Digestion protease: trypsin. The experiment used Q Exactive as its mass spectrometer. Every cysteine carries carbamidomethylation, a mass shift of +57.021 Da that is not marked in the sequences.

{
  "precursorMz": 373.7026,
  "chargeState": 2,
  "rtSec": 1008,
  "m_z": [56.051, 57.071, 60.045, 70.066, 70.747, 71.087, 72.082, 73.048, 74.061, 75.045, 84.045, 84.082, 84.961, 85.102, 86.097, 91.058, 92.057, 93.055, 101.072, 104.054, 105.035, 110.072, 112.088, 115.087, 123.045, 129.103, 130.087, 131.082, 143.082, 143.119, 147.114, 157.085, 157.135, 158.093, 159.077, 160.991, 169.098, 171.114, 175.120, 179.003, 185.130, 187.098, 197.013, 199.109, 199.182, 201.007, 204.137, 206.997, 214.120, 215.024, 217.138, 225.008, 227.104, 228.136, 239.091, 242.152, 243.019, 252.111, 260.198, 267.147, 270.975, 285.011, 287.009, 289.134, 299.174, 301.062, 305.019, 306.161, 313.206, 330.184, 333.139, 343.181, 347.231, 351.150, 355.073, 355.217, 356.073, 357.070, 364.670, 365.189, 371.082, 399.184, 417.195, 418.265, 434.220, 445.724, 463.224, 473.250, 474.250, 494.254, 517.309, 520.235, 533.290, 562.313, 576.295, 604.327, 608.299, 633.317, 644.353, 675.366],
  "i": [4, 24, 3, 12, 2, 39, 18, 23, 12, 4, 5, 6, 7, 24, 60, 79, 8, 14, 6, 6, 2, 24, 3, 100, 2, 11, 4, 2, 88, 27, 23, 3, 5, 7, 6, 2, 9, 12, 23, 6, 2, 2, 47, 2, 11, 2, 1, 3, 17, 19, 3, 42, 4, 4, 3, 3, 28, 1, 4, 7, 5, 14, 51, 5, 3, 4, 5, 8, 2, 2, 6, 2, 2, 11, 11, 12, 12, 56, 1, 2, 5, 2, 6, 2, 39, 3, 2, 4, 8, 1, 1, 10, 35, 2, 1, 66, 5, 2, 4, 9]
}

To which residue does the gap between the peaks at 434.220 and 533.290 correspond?
The gap amounts to 99.070; the matching residue is valine (V) at residue mass 99.068.

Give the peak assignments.
y1: 175.120
y2: 306.161
y3: 434.220
y4: 533.290
y4++: 267.147
y5: 604.327
y6: 675.366
b2: 143.082
b3: 214.120
y1-NH3: 158.093
y2-NH3: 289.134
y3-NH3: 417.195
a2: 115.087
prec-NH3++: 365.189
internal AAV: 242.152
internal AVQ: 299.174
Imm-V: 72.082
Imm-Q-NH3: 84.045
Imm-Q: 101.072
Imm-M: 104.054
Imm-R-NH3: 112.088

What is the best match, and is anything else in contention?
AAAVQMR
Assignment confidence: 0.99

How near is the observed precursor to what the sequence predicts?
From the calculated m/z, 373.7025, an error of +0.2 ppm follows.